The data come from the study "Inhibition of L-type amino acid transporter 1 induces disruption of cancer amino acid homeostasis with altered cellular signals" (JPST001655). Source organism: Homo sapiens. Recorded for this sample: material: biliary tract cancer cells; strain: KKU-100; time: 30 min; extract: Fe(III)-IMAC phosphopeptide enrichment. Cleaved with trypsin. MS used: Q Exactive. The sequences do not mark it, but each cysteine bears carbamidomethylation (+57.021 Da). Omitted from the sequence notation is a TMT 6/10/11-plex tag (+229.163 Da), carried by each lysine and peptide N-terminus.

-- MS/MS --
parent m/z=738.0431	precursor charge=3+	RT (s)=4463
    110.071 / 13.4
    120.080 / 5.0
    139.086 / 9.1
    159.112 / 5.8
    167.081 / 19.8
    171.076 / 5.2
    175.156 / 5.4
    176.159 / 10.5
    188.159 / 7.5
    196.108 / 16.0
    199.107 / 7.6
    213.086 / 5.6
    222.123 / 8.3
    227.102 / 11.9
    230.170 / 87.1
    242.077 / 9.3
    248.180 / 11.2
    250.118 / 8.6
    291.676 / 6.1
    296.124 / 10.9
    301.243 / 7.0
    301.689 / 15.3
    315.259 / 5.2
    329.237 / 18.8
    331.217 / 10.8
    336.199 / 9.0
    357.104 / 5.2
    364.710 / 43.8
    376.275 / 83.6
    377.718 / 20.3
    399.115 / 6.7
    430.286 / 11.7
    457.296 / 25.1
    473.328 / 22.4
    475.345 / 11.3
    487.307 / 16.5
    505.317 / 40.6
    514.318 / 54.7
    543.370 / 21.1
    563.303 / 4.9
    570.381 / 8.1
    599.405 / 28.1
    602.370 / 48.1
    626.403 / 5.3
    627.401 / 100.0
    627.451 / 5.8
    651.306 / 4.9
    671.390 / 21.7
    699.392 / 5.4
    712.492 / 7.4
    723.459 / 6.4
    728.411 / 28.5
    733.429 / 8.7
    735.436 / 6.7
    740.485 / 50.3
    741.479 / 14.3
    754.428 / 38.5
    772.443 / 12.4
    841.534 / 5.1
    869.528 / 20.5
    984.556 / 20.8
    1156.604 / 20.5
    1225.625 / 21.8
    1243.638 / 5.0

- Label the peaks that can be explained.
  b4 627.401
intact tag 230.170
y1 376.275
b5 740.485
a4 599.405
b2 457.296
b7 984.556
b9 1156.604
b6 869.528
y2 475.345
b3 570.381
a5 712.492
b5-NH3 723.459
a1 315.259
a6 841.534

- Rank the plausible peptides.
  INLGLEDDGVADES[+79.9663]VK
Reliability: very high, 98%